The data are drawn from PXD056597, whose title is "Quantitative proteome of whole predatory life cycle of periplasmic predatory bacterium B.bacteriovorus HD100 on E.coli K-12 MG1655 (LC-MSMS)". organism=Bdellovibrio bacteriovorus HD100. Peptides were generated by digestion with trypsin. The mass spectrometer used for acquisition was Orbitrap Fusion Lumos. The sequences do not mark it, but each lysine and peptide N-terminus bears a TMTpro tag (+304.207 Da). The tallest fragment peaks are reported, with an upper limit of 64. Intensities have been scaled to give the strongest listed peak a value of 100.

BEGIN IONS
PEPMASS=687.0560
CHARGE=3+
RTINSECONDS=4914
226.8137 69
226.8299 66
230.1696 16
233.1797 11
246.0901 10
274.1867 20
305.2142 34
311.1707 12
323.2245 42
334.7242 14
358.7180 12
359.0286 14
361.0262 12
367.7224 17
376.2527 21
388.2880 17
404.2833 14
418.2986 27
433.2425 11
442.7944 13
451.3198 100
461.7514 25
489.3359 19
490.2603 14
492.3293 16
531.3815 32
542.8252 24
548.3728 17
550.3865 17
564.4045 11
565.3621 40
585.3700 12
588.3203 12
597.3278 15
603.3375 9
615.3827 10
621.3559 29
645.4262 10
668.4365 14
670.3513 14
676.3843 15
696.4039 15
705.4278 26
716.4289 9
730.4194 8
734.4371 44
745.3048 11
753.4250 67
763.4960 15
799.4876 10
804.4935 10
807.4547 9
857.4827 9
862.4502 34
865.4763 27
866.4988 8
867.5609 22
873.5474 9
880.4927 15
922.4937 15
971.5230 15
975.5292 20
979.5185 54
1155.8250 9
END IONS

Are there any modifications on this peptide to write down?
No reportable modification.

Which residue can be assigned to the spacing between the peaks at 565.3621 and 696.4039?
The residue mass of methionine (M) is 131.0405, which matches the gap of 131.0418.

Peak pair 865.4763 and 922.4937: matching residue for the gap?
A difference of 57.0174 is observed; it matches glycine (G), residue mass 57.0215.

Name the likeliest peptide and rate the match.
1) SGATIMGGLTLGMNK, confident

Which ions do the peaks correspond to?
246.0901 is MGG internal, 305.2142 is intact tag, 451.3198 is y1, 565.3621 is y2, 603.3375 is b4-H2O, 621.3559 is b4, 696.4039 is y3, 716.4289 is b5-H2O, 734.4371 is b5, 753.4250 is y4, 865.4763 is b6, 922.4937 is b7, 979.5185 is b8
Looks chimeric with: EIEEGLINNQILDVR/3 at m/z 687.05, with 274.1867 is y2, 615.3827 is y5, 676.3843 is b3, 857.4827 is y7, 862.4502 is b5, 971.5230 is y8, 975.5292 is b6